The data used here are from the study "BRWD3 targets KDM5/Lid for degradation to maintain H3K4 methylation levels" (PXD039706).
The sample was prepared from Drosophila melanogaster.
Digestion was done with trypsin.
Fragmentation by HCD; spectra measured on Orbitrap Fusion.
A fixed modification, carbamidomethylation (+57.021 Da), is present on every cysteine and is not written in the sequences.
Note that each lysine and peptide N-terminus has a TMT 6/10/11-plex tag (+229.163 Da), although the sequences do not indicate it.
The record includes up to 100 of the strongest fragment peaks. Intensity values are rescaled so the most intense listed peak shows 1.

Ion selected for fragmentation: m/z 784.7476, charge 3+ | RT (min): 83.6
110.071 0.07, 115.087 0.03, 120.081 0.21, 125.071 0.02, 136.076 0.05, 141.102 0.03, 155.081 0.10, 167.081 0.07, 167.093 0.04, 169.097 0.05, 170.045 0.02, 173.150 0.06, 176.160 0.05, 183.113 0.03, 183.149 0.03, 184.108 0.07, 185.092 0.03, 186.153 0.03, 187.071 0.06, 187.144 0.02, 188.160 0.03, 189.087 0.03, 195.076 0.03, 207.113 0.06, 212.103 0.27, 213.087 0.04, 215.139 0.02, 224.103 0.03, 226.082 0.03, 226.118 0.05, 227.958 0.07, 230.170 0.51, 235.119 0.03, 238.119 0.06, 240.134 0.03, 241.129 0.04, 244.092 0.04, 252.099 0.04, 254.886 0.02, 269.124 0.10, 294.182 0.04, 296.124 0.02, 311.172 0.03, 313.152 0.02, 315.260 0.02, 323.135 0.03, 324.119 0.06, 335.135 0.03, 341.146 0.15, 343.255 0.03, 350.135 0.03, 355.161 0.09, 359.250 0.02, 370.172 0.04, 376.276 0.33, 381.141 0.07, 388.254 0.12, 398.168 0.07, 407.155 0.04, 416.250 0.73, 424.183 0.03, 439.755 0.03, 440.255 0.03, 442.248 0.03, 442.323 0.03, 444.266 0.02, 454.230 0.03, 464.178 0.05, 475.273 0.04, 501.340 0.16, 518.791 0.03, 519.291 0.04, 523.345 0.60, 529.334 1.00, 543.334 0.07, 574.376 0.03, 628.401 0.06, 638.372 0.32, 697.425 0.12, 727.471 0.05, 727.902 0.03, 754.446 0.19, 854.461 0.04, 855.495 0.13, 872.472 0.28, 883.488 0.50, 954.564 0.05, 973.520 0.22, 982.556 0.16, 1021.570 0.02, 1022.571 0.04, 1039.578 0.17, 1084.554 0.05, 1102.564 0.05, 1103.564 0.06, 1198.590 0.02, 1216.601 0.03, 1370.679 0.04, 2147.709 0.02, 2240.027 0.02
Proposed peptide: WIPAGEVGPNETSFDFK, very high
Modifications: only the fixed ones; Elemental formula: C104[13C]8H164N22[15N]2O31; Explained intensity: 78%; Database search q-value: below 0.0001
Peak identities: Imm-F 120.08, PA-CO internal 141.10, GP internal 155.08, PA internal 169.10, PN-CO internal 184.11, GE internal 187.07, TS internal 189.09, PN internal 212.10, NE-H2O internal 226.08, PAG internal 226.12, whole tag 230.17, NE internal 244.09, GPN internal 269.12, PNE-H2O internal 323.14, PNE internal 341.15, SFD internal 350.14, PAGE internal 355.16, y1-NH3 359.25, y1 376.28, a1 388.25, GPNE internal 398.17, b1 416.25, PAGEV internal 454.23, a2 501.34, y2 523.35, b2 529.33, y3 638.37, b4 697.43, b5 754.45, y5-H2O 854.46, a6 855.50, y5 872.47, b6 883.49, a7 954.56, y6 973.52, b7 982.56, b8-H2O 1021.57, b8 1039.58, y7-H2O 1084.55, y7 1102.56, y7 13C 1103.56, y8-H2O 1198.59, y8 1216.60, y10 1370.68